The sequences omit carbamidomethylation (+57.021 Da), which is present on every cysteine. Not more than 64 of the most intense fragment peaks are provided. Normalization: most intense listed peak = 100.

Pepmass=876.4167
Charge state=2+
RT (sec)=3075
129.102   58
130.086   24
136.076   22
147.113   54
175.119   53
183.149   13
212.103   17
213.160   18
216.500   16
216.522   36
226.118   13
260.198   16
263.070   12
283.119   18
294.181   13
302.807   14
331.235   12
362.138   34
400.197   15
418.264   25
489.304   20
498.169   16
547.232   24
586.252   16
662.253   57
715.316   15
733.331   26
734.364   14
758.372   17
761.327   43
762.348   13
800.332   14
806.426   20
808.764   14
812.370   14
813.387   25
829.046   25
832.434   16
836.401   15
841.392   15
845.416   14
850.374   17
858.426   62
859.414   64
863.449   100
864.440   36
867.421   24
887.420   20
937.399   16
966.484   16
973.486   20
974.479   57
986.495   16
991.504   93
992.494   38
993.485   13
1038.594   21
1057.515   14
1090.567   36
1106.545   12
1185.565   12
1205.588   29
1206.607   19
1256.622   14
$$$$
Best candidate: FH[+15.9949]VM[+15.9949]DVQGSTEASAIK (prob. 75%)
Measured neutral mass: 1750.819 Da
Explained peaks: 147.113: y(1); 260.198: y(2); 331.235: y(3); 418.264: y(4); 489.304: y(5); 806.426: y(8); 863.449: y(9); 991.504: y(10); 1090.567: y(11); 1205.588: y(12); 400.197: b(3); 547.232: b(4); 662.253: b(5); 761.327: b(6); 129.102: y(1)-H2O; 130.086: y(1)-NH3; 973.486: y(10)-H2O; 974.479: y(10)-NH3; 283.119: b(2)-H2O; 733.331: a(6); 867.421: parent-H2O(2+); 263.070: int. M[+15.9949]D; 362.138: int. VM[+15.9949]D

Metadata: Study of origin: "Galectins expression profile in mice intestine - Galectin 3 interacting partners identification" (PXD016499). The sample was prepared from Mus musculus. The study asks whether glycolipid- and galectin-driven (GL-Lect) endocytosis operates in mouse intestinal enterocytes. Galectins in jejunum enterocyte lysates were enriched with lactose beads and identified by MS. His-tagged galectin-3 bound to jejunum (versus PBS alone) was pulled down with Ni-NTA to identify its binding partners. Enzymatic digestion was performed using trypsin. Dissociation method: HCD.